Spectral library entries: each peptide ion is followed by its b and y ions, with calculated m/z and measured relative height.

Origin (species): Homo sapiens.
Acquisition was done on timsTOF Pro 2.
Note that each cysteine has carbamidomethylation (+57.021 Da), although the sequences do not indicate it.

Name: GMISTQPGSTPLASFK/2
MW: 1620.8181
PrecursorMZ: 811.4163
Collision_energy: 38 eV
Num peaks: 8
381.213 39 y3
389.185 59 b4
490.233 100 b5
618.292 65 b6
662.387 39 y6
907.488 35 y9
1004.541 26 y10
1132.600 38 y11

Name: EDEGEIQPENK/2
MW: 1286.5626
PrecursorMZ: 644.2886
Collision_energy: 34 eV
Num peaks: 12
245.077 89 b2
261.156 96 y2
374.119 78 b3
390.198 66 y3
487.251 52 y4
560.183 100 b5
615.310 53 y5
673.268 47 b6
728.394 64 y6
857.436 67 y7
914.458 11 y8
1043.500 30 y9

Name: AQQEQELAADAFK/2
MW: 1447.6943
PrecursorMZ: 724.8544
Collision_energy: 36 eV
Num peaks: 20
200.103 32 b2
294.181 44 y2
328.162 15 b3
365.218 50 y3
457.204 27 b4
480.245 61 y4
551.282 72 y5
585.263 28 b5
622.320 100 y6
714.305 6 b6
735.404 77 y7
827.389 28 b7
864.446 41 y8
898.427 18 b8
969.464 19 b9
992.505 41 y9
1084.491 17 b10
1121.547 10 y10
1249.606 54 y11
1302.596 8 b12

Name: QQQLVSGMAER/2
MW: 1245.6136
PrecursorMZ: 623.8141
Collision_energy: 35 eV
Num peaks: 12
257.124 92 b2
304.162 77 y2
385.183 36 b3
498.267 24 b4
506.239 32 y4
563.261 44 y5
597.336 11 b5
650.293 77 y6
749.361 100 y7
862.445 45 y8
990.504 34 y9
1118.562 29 y10

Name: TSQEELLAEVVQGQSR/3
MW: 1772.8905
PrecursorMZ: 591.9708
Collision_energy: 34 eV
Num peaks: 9
390.210 12 y3
447.231 89 y4
575.290 57 y5
674.358 100 y6
688.315 55 b6
773.426 84 y7
872.436 84 b8
902.469 95 y8
1001.479 36 b9

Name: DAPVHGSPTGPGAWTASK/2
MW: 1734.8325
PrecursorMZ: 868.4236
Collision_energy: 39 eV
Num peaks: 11
383.193 88 b4
406.230 72 y4
520.251 72 b5
577.273 60 b6
592.309 58 y5
664.305 100 b7
817.420 65 y8
862.405 29 b9
874.442 34 y9
1072.542 88 y11
1216.596 30 y13

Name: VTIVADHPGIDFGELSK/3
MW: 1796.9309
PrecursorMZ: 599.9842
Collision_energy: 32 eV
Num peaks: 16
347.229 79 y3
413.276 97 b4
476.271 46 y4
533.293 67 y5
600.306 73 y11²⁺
680.361 100 y6
693.338 99 y13²⁺
736.399 51 b7
742.873 97 y14²⁺
799.415 19 y15²⁺
849.938 61 y16²⁺
908.472 10 y8
965.494 40 y9
1062.547 67 y10
1385.670 61 y13
1484.738 43 y14

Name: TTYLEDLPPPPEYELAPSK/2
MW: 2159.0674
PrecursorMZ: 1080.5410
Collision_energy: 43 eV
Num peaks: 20
331.198 11 y3
366.166 31 b3
402.235 22 y4
479.250 33 b4
608.293 21 b5
644.361 3 y6
723.320 36 b6
836.404 100 b7
933.456 34 b8
1030.509 9 b9
1033.520 14 y9
1127.562 7 b10
1130.573 15 y10
1227.626 27 y11
1324.678 79 y12
1437.762 20 y13
1516.721 3 b13
1552.789 14 y14
1645.763 10 b14
1681.832 19 y15

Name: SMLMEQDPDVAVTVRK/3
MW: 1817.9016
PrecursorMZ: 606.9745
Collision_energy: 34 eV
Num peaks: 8
503.330 86 y4
602.398 79 y5
614.338 100 y11²⁺
673.436 63 y6
772.504 42 y7
887.531 29 y8
984.584 76 y9
1099.611 53 y10